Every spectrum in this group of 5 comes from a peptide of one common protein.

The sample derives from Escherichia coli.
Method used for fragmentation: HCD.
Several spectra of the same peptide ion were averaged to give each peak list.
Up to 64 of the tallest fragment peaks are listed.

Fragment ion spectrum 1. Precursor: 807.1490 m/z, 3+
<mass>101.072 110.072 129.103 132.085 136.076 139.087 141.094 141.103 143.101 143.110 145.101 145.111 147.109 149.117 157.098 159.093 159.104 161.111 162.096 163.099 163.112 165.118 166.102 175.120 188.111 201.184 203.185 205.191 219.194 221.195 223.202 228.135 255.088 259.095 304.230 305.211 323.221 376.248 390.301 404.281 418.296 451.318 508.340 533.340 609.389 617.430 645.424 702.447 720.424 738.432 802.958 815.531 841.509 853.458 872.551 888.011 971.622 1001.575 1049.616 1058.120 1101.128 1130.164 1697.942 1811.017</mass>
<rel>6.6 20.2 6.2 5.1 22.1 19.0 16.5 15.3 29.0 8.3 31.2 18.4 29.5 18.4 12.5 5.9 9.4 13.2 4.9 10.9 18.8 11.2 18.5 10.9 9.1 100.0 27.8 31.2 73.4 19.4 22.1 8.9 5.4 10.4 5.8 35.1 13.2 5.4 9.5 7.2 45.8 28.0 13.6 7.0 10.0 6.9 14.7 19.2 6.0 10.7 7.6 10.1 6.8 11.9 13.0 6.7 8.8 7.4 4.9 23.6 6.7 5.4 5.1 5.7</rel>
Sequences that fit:
1. [+304.2054]-INLGIGVYK[+304.2054]DETGK[+304.2054] (prob. 99%)
Labelled peaks:
| m/z | ion |
|---|---|
| 136.076 | Imm-Y |
| 228.135 | internal GIG |
| 305.211 | cleaved tag |
| 390.301 | a1 |
| 418.296 | b1 |
| 451.318 | y1 |
| 508.340 | y2 |
| 609.389 | y3 |
| 617.430 | a3 |
| 645.424 | b3 |
| 702.447 | b4 |
| 720.424 | y4-H2O |
| 738.432 | y4 |
| 802.958 | y9++ |
| 815.531 | b5 |
| 841.509 | b10++ |
| 853.458 | y5 |
| 872.551 | b6 |
| 888.011 | y11++ |
| 971.622 | b7 |
| 1001.575 | y13++ |

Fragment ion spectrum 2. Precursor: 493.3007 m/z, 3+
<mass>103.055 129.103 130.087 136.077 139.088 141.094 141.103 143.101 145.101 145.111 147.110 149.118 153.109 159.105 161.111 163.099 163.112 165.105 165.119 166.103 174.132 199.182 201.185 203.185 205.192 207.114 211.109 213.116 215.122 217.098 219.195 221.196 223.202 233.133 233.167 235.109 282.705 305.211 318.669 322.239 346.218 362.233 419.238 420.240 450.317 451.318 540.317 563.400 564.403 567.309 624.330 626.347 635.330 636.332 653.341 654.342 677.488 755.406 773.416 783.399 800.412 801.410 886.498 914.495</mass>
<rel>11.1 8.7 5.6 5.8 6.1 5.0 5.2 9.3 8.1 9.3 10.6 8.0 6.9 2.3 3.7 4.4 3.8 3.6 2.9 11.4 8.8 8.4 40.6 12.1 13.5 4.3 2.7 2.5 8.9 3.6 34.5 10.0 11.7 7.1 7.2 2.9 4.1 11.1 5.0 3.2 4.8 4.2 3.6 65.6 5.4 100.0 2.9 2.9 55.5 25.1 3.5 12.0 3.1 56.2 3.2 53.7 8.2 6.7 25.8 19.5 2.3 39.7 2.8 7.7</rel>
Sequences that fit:
1. [+304.2054]-DFSFIIK[+304.2054] (prob. 99%)
Labelled peaks:
| m/z | ion |
|---|---|
| 207.114 | internal FS-CO |
| 217.098 | internal FS-H2O |
| 235.109 | internal FS |
| 282.705 | y2++ |
| 305.211 | cleaved tag |
| 420.240 | b1 |
| 451.318 | y1 |
| 564.403 | y2 |
| 567.309 | b2 |
| 626.347 | a3 |
| 636.332 | b3-H2O |
| 654.342 | b3 |
| 677.488 | y3 |
| 773.416 | a4 |
| 783.399 | b4-H2O |
| 801.410 | b4 |
| 886.498 | a5 |
| 914.495 | b5 |

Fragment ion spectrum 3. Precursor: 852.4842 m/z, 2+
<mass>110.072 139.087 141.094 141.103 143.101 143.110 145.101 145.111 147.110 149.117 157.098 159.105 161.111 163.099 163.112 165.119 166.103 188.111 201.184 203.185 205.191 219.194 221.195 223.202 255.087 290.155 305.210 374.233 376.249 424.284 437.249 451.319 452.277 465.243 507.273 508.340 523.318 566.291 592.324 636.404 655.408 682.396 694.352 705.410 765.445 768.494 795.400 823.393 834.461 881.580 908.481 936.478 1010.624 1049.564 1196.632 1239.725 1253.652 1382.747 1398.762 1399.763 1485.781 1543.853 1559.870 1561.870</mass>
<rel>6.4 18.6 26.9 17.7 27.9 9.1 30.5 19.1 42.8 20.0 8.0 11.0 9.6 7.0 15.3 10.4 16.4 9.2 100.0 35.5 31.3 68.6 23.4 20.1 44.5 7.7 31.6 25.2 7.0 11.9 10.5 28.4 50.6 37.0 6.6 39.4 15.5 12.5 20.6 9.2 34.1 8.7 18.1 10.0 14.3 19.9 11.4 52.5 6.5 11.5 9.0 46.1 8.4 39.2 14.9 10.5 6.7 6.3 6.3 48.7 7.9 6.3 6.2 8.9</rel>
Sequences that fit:
1. [+304.2054]-C[+57.0215]TQELLFGK[+304.2054] (prob. 99%)
Labelled peaks:
| m/z | ion |
|---|---|
| 305.210 | cleaved tag |
| 437.249 | a1 |
| 451.319 | y1 |
| 465.243 | b1 |
| 508.340 | y2 |
| 566.291 | b2 |
| 655.408 | y3 |
| 694.352 | b3 |
| 768.494 | y4 |
| 795.400 | a4 |
| 823.393 | b4 |
| 881.580 | y5 |
| 908.481 | a5 |
| 936.478 | b5 |
| 1010.624 | y6 |
| 1049.564 | b6 |
| 1196.632 | b7 |
| 1239.725 | y8 |
| 1253.652 | b8 |

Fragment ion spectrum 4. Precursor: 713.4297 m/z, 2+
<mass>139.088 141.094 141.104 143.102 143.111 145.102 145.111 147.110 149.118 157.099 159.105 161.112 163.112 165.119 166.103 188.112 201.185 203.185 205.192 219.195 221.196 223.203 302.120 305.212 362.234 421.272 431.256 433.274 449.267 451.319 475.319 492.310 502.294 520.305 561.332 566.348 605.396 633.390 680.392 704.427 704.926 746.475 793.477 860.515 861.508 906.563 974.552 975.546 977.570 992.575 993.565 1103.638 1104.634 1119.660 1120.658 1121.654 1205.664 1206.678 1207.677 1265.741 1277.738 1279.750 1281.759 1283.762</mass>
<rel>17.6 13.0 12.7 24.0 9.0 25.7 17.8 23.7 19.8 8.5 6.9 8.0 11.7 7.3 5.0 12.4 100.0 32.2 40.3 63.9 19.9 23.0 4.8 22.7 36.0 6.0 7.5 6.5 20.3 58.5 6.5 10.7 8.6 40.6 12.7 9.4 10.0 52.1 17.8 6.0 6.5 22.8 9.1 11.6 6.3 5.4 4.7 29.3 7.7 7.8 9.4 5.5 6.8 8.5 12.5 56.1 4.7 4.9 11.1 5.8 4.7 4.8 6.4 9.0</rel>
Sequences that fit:
1. [+304.2054]-GSALINDK[+304.2054] (prob. 99%)
Labelled peaks:
| m/z | ion |
|---|---|
| 305.212 | cleaved tag |
| 362.234 | b1 |
| 421.272 | a2 |
| 431.256 | b2-H2O |
| 449.267 | b2 |
| 451.319 | y1 |
| 492.310 | a3 |
| 502.294 | b3-H2O |
| 520.305 | b3 |
| 566.348 | y2 |
| 605.396 | a4 |
| 633.390 | b4 |
| 680.392 | y3 |
| 704.427 | p-H2O++ |
| 704.926 | p-NH3++ |
| 746.475 | b5 |
| 793.477 | y4 |
| 860.515 | b6 |
| 861.508 | b6 isotope |
| 906.563 | y5 |
| 975.546 | b7 |

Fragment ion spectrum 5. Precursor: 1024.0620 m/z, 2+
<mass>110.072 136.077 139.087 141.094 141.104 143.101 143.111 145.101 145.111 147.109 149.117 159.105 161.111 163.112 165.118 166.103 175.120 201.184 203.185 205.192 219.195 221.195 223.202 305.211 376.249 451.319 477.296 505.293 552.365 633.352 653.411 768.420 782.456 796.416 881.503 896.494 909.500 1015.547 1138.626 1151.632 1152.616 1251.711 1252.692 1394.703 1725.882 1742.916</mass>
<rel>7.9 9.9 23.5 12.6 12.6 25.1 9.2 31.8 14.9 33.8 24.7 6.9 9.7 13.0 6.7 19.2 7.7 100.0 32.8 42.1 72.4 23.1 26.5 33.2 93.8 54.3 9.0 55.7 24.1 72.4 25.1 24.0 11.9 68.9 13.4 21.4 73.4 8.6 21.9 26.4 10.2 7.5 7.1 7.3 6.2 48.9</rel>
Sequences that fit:
1. [+304.2054]-AEQYLLENETTK[+304.2054] (prob. 99%)
Labelled peaks:
| m/z | ion |
|---|---|
| 136.077 | Imm-Y |
| 305.211 | cleaved tag |
| 376.249 | b1 |
| 451.319 | y1 |
| 477.296 | a2 |
| 505.293 | b2 |
| 552.365 | y2 |
| 633.352 | b3 |
| 653.411 | y3 |
| 768.420 | a4 |
| 782.456 | y4 |
| 796.416 | b4 |
| 881.503 | a5 |
| 896.494 | y5 |
| 909.500 | b5 |
| 1015.547 | p-NH3++ |
| 1138.626 | y7 |
| 1151.632 | b7 |
| 1152.616 | b7 isotope |
| 1251.711 | y8 |
| 1394.703 | b9 |

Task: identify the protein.
Aspartate aminotransferase (aspC, P00509).

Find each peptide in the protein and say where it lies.
INLGIGVYKDETGK (29-42), AEQYLLENETTK (52-63), CTQELLFGK (77-85), GSALINDK (86-93), DFSFIIK (337-343).

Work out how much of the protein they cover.
They account for 50 of the protein's 396 residues (13%).